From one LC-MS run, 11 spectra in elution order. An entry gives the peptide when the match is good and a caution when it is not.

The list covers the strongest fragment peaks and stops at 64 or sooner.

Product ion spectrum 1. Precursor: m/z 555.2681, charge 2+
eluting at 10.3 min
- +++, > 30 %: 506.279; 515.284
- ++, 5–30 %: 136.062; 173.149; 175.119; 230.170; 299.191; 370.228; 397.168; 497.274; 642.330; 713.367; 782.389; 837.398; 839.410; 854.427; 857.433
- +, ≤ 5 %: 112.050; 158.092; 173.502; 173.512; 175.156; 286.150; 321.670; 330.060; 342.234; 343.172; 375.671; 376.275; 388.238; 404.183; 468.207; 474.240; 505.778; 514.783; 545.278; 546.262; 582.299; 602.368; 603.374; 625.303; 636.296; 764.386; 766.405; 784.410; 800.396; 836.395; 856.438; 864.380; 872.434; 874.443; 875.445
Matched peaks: 158.092: y1-NH3, 175.119: y1, 230.170: whole tag, 286.150: y3-NH3, 321.670: y8++, 343.172: y4-NH3, 370.228: b2-H3PO4, 397.168: b1, 468.207: b2, 474.240: y6, 506.279: parent-H3PO4++, 545.278: y7, 546.262: parent-H2O++, 625.303: y8-NH3, 636.296: b4, 642.330: y8, 713.367: y9, 766.405: b8-H3PO4, 864.380: b8
First choice: (+229.16)-S(+79.97)APAGGGGAR
ID confidence: 0.99
Calculated mass: 1108.5229 Da | Protein: Protein phosphatase 1 regulatory subunit 3E (PPP1R3E, Q9H7J1) | Order not fixed by the main ion series: none

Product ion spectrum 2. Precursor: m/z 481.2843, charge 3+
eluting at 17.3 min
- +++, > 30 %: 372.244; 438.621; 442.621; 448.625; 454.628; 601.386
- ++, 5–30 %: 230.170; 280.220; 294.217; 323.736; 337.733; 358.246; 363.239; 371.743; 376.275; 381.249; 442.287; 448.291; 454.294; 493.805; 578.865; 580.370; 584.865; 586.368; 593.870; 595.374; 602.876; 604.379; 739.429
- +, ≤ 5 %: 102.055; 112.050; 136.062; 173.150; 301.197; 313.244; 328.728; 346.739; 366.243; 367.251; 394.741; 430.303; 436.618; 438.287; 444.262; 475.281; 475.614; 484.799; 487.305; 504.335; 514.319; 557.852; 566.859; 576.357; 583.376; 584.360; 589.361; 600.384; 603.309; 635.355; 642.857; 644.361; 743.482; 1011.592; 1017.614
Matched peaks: 230.170: whole tag, 294.217: b1++, 301.197: y4++, 328.728: b2-H2O++, 337.733: b2++, 372.244: b3-H3PO4++, 376.275: y1, 448.625: parent-H3PO4+++, 475.281: parent-H2O+++, 475.614: parent-H2O+++ M+1, 484.799: b6-H3PO4++, 583.376: y4-H2O, 584.360: y4-NH3, 601.386: y4, 743.482: b3-H3PO4
First choice: (+229.16)-K(+229.16)SS(+79.97)AGPK(+229.16)
ID confidence: 0.80
Alternatives: (+229.16)-K(+229.16)S(+79.97)SAGPK(+229.16) - 0.10
Too few site-determining ions to place the modification firmly.
Protein: Apoptosis inhibitor 5 (API5, Q9BZZ5)

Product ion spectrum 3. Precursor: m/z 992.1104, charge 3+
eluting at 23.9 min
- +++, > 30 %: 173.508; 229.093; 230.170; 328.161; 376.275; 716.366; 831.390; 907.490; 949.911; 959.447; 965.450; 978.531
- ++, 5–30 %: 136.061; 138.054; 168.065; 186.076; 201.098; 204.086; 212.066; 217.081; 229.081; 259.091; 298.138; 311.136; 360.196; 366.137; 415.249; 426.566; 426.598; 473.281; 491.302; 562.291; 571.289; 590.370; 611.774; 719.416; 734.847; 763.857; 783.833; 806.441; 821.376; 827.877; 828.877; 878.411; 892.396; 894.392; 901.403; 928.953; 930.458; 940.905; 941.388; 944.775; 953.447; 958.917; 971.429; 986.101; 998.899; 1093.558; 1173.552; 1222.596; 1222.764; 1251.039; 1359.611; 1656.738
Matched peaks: 217.081: int SE, 230.170: whole tag, 259.091: int EE, 376.275: y1, 415.249: b2, 491.302: y2, 562.291: b8-H2O++, 571.289: b8++, 590.370: y3, 719.416: y4, 734.847: b11-H3PO4++, 783.833: b11++, 806.441: y5, 827.877: b13-H3PO4++, 892.396: b14-H3PO4++, 907.490: y6, 941.388: b14++, 949.911: b15-H3PO4++, 959.447: parent-H3PO4+++, 978.531: y7, 986.101: parent-H2O+++, 998.899: b15++, 1093.558: y8, 1222.596: y9, 1251.039: b21-H3PO4++
First choice: (+229.16)-GQPRSQEES(+79.97)EEGEEDATSEVDK(+229.16)
ID confidence: 0.70
Alternatives: (+229.16)-GQPRS(+79.97)QEESEEGEEDATSEVDK(+229.16) - 0.25
Too few site-determining ions to place the modification firmly.
Protein: Secretogranin-1 (CHGB, P05060)

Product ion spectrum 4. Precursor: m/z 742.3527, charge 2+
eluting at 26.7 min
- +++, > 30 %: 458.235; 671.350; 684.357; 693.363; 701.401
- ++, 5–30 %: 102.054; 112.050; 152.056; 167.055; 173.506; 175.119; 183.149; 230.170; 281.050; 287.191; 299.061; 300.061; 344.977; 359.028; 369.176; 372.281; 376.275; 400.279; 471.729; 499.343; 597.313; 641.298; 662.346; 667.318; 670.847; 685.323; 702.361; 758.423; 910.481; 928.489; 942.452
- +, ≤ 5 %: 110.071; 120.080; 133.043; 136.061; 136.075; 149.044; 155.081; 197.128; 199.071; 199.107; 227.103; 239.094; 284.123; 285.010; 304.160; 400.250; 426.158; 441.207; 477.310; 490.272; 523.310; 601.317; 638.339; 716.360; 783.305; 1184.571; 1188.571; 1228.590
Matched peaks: 102.054: imm. E, 175.119: y1, 230.170: whole tag, 284.123: int PGE, 287.191: b1, 304.160: y2, 372.281: a2, 400.279: b2, 441.207: y4-NH3, 458.235: y4, 499.343: b3, 685.323: y7-H3PO4, 693.363: parent-H3PO4++, 701.401: b5, 758.423: b6, 783.305: y7, 928.489: b8-H3PO4
First choice: (+229.16)-GLVSDGTS(+79.97)PGER
ID confidence: 0.95
Calculated mass: 1482.6918 Da | Protein: SH2B adapter protein 1 (SH2B1, Q9NRF2) | Order not fixed by the main ion series: S4-D5, T7-S8, P9-G10

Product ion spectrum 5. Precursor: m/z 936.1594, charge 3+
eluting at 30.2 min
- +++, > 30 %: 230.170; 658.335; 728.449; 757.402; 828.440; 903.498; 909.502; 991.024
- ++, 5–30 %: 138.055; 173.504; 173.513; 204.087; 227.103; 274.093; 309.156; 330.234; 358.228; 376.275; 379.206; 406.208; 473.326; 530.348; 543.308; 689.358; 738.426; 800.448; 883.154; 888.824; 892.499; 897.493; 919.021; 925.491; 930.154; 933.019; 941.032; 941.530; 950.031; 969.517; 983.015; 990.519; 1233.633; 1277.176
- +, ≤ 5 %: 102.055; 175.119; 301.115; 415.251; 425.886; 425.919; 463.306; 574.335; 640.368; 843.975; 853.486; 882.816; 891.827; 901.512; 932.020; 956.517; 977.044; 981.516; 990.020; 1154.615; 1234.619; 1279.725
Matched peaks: 230.170: whole tag, 301.115: int GQD, 309.156: int PPN, 330.234: a1, 358.228: b1, 376.275: y1, 406.208: int PPPN, 415.251: b2, 473.326: y2, 530.348: y3, 543.308: b3, 640.368: y10-H3PO4++, 658.335: b4, 689.358: y10++, 728.449: y5, 738.426: y12-H3PO4++, 757.402: b5, 800.448: a6, 828.440: b6, 843.975: y14-H3PO4++, 892.499: y15-H3PO4++, 897.493: a7, 903.498: parent-H3PO4+++, 925.491: b7, 930.154: parent-H2O+++, 941.032: y16-H3PO4++, 941.530: y16-H3PO4++ M+1, 956.517: b16++, 990.020: y16++, 990.519: y16++ M+1, 991.024: b17-H3PO4++, 1233.633: b10, 1279.725: y10-H3PO4
First choice: (+229.16)-QGQDVAPPPNPVPQRTS(+79.97)PTGPK(+229.16)
ID confidence: 0.98
Calculated mass: 2805.4580 Da | Protein: Isoform 2 of Microtubule-associated protein RP/EB family member 3 (MAPRE3, Q9UPY8-2) | Order not fixed by the main ion series: P8-N10, P11-V12, P13-T16, P18-T19

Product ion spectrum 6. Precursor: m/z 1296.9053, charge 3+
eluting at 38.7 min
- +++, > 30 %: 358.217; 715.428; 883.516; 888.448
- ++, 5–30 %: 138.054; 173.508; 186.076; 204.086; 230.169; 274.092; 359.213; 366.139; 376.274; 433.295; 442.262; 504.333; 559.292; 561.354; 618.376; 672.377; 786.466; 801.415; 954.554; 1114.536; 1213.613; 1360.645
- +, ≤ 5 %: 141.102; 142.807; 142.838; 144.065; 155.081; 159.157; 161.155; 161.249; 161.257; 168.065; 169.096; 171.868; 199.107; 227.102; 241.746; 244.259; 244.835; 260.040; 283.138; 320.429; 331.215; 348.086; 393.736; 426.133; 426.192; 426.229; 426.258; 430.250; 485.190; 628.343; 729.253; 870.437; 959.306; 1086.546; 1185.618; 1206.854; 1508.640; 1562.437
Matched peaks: 141.102: int AP-CO, 155.081: int PG, 169.096: int AP, 199.107: int PE-CO, 227.102: int PE, 230.169: whole tag, 283.138: int APGG, 331.215: a1, 358.217: y6++, 359.213: b1, 376.274: y1, 393.736: y7++, 430.250: b2, 433.295: y2, 442.262: y8++, 485.190: int PEEE, 504.333: y3, 559.292: b3, 561.354: y4, 618.376: y5, 672.377: b4, 715.428: y6, 729.253: int PEEEDE, 786.466: y7, 801.415: b5, 870.437: b6-H2O, 883.516: y8, 888.448: b6, 954.554: y9, 1086.546: a8, 1114.536: b8, 1185.618: a9, 1213.613: b9, 1360.645: b10
First choice: (+229.16)-EAELESPEVM(+15.99)PEEEDEDDEDGGEEAPAPGGAGK(+229.16)
ID confidence: 0.99
Calculated mass: 3887.6944 Da | Protein: SURP and G-patch domain-containing protein 2 (SUGP2, Q8IX01) | Order not fixed by the main ion series: P7-E8, P11-E24

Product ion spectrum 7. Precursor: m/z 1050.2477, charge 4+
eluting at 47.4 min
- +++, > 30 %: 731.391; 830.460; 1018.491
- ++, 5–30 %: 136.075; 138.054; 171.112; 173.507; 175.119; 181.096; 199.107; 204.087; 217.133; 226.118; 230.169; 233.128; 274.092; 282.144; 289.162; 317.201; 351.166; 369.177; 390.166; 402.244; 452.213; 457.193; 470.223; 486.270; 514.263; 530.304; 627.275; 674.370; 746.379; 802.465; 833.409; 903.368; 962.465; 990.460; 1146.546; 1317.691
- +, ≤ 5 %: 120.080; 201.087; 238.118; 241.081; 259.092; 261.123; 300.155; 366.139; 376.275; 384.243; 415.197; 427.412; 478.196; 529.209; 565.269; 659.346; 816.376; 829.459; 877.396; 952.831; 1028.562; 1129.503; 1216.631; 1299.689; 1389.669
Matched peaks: 120.080: imm. F, 136.075: imm. Y, 171.112: int PT-CO, 175.119: y1, 181.096: int PT-H2O, 199.107: int PT, 230.169: whole tag, 233.128: int PY-CO, 241.081: int EE-H2O, 259.092: int EE, 261.123: int PY, 282.144: int PTT-H2O, 289.162: y2, 300.155: int PTT, 317.201: b1, 390.166: int PYE, 402.244: y3, 415.197: int PPYG, 457.193: int PTEE, 514.263: int PPYGV, 530.304: y4, 565.269: y10-NH3++, 659.346: y5, 674.370: b4, 731.391: b5, 746.379: y6, 802.465: a6, 816.376: y7-NH3, 830.460: b6, 833.409: y7, 1018.491: y9, 1028.562: b8, 1146.546: y10, 1216.631: b10, 1317.691: b11, 1389.669: y13
First choice: (+229.16)-SPPYGVPTTSTPYEGPTEEPFSSGGGGSVQGQSSEQLNR
ID confidence: 0.90
Calculated mass: 4196.9613 Da | Protein: Mitochondrial outer membrane protein SLC25A46 (SLC25A46, Q96AG3) | Order not fixed by the main ion series: P2-Y4, P7-T8, T9-S10, P12-G26, G27-V29, G31-Q32

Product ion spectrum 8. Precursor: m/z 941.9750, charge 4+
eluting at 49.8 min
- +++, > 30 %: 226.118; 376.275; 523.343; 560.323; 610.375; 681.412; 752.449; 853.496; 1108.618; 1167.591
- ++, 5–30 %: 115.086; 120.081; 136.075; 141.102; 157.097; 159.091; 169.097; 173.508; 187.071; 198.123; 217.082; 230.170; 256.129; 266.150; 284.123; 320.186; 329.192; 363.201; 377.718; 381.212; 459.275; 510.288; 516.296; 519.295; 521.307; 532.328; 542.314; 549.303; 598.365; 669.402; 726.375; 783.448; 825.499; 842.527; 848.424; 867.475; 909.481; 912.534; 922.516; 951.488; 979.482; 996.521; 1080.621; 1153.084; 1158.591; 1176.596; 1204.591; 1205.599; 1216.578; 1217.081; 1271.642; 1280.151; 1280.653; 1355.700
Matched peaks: 120.081: imm. F, 136.075: imm. Y, 141.102: int PA-CO, 169.097: int PA, 187.071: int DA, 198.123: int PQ-CO, 226.118: int PQ, 230.170: whole tag, 256.129: int SPA, 266.150: int PAP, 376.275: y1, 381.212: int PPVS, 459.275: b2, 523.343: y2, 532.328: a3, 542.314: b3-H2O, 549.303: int PPVSPA, 560.323: b3, 610.375: y3, 681.412: y4, 726.375: int PTEERL, 752.449: y5, 825.499: a6, 853.496: b6, 867.475: y6, 922.516: b7-H2O, 979.482: y7-NH3, 996.521: y7, 1080.621: a9, 1108.618: b9, 1167.591: y19-H3PO4++, 1205.599: b20++, 1216.578: y19++, 1217.081: y19++ M+1, 1280.151: y21-H3PO4++, 1280.653: y21-H3PO4++ M+1, 1355.700: y10
First choice: (+229.16)-TQTPPVSPAPQPTEERLPSS(+79.97)PVYEDAASFK(+229.16)
ID confidence: 0.60
Alternatives: (+229.16)-TQTPPVSPAPQPTEERLPS(+79.97)SPVYEDAASFK(+229.16) - 0.15; (+229.16)-TQTPPVSPAPQPT(+79.97)EERLPSSPVYEDAASFK(+229.16) - 0.10
Too few site-determining ions to place the modification firmly.
Protein: Src substrate cortactin (CTTN, Q14247)

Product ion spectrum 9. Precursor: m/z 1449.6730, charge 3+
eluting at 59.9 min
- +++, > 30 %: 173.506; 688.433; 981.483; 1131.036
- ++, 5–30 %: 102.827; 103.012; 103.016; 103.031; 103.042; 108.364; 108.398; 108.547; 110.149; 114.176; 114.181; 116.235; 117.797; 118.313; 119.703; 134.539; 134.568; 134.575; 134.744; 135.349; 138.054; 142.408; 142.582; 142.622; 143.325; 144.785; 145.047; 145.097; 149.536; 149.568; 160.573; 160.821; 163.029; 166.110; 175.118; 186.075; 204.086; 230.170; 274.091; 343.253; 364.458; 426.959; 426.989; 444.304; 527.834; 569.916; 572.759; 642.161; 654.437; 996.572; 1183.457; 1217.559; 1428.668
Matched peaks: 175.118: y1, 230.170: whole tag, 343.253: b1, 444.304: b2, 654.437: b4, 688.433: y6, 981.483: y16++, 1131.036: y19++
First choice: (+229.16)-LTPLPEDNSM(+15.99)NVDQDGDPSDRMEVQEQEEDISSLIR
ID confidence: 0.60
Alternatives: none of these - 0.40

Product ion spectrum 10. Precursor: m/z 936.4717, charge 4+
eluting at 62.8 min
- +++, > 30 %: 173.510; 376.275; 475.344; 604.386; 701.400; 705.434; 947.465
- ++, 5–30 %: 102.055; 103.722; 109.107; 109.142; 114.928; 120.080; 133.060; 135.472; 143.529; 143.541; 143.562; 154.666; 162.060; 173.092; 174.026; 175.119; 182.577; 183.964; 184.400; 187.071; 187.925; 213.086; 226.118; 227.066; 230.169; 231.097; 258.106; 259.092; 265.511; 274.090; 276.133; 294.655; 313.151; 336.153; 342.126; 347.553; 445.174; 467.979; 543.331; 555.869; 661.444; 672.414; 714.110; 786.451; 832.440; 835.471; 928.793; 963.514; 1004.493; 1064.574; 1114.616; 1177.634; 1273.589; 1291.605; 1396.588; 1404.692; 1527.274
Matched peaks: 102.055: imm. E, 120.080: imm. F, 187.071: int GE, 213.086: int TE-H2O, 226.118: int PQ, 230.169: whole tag, 231.097: int TE, 259.092: int EE, 276.133: int FQ, 313.151: int SPQ, 376.275: y1, 475.344: y2, 543.331: b3, 604.386: y3, 701.400: b5, 705.434: y4, 832.440: b6, 947.465: b7, 963.514: y6, 1004.493: b8, 1064.574: y7, 1177.634: y8, 1273.589: b11-H2O, 1291.605: b11, 1404.692: b12
First choice: (+229.16)-ELAGTMDGEGTLFQTESPQSGSILTEETEVK(+229.16)
ID confidence: 0.90
Calculated mass: 3741.8548 Da | Protein: Pre-B-cell leukemia transcription factor-interacting protein 1 (PBXIP1, Q96AQ6) | Order not fixed by the main ion series: E1-A3, G4-T5, E9-T11, F13-I23

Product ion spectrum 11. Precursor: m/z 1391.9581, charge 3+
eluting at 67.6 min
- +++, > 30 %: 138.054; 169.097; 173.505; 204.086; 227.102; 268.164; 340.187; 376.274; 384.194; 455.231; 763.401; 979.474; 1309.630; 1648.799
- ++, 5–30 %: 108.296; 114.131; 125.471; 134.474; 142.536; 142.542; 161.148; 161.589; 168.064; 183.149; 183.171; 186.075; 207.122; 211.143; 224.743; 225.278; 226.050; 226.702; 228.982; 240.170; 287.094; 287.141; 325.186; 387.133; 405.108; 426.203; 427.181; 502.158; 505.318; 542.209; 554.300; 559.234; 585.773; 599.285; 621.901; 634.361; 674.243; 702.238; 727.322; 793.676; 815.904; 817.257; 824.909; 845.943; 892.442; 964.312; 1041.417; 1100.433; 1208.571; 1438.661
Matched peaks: 268.164: int PAV, 287.141: b2, 325.186: int PAVG, 340.187: int PEL, 376.274: y1, 384.194: b3, 387.133: int C(+57.02)PE, 405.108: int EDC(+57.02), 427.181: int PAEE, 455.231: b4, 502.158: int EDC(+57.02)P, 505.318: y2, 542.209: int PAEED, 554.300: b5, 634.361: y3, 702.238: int PAEEDC(+57.02), 763.401: y4, 815.904: y12-H2O++, 824.909: y12++, 892.442: y5, 979.474: y6, 1208.571: y8, 1309.630: y9, 1438.661: y10, 1648.799: y12
First choice: (+42.01)-MLPAVGSADEEEDPAEEDC(+57.02)PELVPIETTQSEEEEK(+229.16)
ID confidence: 0.90
Calculated mass: 4172.8504 Da | Protein: Zinc-regulated GTPase metalloprotein activator 1A (ZNG1A, Q9BRT8) | Order not fixed by the main ion series: M1-L2, G6-V23, P24-I25, T28-Q29

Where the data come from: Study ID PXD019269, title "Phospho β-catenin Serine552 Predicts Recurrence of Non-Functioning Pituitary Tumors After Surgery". The analysed material came from Homo sapiens. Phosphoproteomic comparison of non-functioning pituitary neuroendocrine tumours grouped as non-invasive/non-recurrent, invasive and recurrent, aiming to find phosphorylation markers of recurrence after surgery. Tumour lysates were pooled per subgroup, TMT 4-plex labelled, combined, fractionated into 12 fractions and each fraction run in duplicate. Sample details: material: pituitary tumour tissue; clinical group: non-functioning pituitary tumour; extract: TiO2 phosphopeptide enrichment; tmt channels: non-invasive/non-recurrent (126), invasive (127, 129), recurrent (130); fraction: bRPLC fraction 12. Proteolytic enzyme: trypsin. Data were collected with HCD fragmentation on LTQ Orbitrap.